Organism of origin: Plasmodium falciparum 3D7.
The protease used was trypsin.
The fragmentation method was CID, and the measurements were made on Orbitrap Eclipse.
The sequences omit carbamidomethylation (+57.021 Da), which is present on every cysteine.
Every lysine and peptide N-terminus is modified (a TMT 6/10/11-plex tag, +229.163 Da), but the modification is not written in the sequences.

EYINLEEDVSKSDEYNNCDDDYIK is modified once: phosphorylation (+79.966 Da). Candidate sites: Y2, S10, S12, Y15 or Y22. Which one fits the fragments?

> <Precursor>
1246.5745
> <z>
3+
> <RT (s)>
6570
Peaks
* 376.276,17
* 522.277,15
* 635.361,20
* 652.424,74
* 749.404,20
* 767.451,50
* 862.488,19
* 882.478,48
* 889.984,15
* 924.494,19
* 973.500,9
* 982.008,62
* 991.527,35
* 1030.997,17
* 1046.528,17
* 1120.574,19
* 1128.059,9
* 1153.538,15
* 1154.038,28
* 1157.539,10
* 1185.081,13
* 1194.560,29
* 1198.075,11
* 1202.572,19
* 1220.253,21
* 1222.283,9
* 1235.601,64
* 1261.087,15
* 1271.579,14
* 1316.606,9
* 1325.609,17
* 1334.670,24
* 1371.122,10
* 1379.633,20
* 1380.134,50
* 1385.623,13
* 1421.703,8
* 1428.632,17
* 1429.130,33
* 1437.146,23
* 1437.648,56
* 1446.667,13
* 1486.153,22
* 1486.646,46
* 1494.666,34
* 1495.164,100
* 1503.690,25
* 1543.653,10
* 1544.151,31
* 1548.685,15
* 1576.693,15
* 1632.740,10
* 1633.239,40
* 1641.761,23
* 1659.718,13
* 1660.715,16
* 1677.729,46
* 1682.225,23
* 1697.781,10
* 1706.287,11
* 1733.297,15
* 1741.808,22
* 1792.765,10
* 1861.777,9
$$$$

The observation of b11 2+ at 889.984 and b10 at 1421.703 is consistent with S12 and inconsistent with S10. Checked against b13 2+ at 1030.997, y10 at 1548.685 and y11 at 1677.729: S12 fits, no fit for Y15. Compatible with b6 at 991.527, b8 at 1235.601 and y20 2+ at 1495.164: S12. Not compatible: Y2. With the modification at S12, the peptide reads EYINLEEDVSKS[Phospho]DEYNNCDDDYIK.

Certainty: almost certain
Assigned peaks:
* 376.276 = y1 +K
* 652.424 = y3 +YI
* 767.451 = y4 +D
* 882.478 = y5 +D
* 1157.539 = y7 +CD
* 1271.579 = y8 +N
* 1385.623 = y9 +N
* 1548.685 = y10 +Y
* 1677.729 = y11 +E
* 1792.765 = y12 +D
* 1495.164 = y20 2+
* 522.277 = b2 +EY
* 635.361 = b3 +I
* 749.404 = b4 +N
* 862.488 = b5 +L
* 991.527 = b6 +E
* 1120.574 = b7 +E
* 1235.601 = b8 +D
* 1334.670 = b9 +V
* 1421.703 = b10 +S
* 889.984 = b11 2+ +K
* 1030.997 = b13 2+ +S[Phospho]D
* 1428.632 = b19 2+
* 1543.653 = b21 2+ +DD
* 1659.718 = y11-H2O
* 1660.715 = y11-NH3
* 1861.777 = y13-H3PO4
* 1153.538 = y15-H3PO4 2+
* 1486.646 = y20-NH3 2+
* 924.494 = b12-H3PO4 2+
* 982.008 = b13-H3PO4 2+
* 1046.528 = b14-H3PO4 2+
* 1128.059 = b15-H3PO4 2+
* 1185.081 = b16-H3PO4 2+
* 1379.633 = b19-H3PO4 2+
* 1437.146 = b20-H3PO4 2+
* 1494.666 = b21-H3PO4 2+
* 1632.740 = b23-H3PO4 2+
* 1154.038 = y15-H3PO4 2+ isotope
* 1380.134 = b19-H3PO4 2+ isotope
* 1429.130 = b19 2+ isotope
* 1437.648 = b20-H3PO4 2+ isotope
* 1544.151 = b21 2+ isotope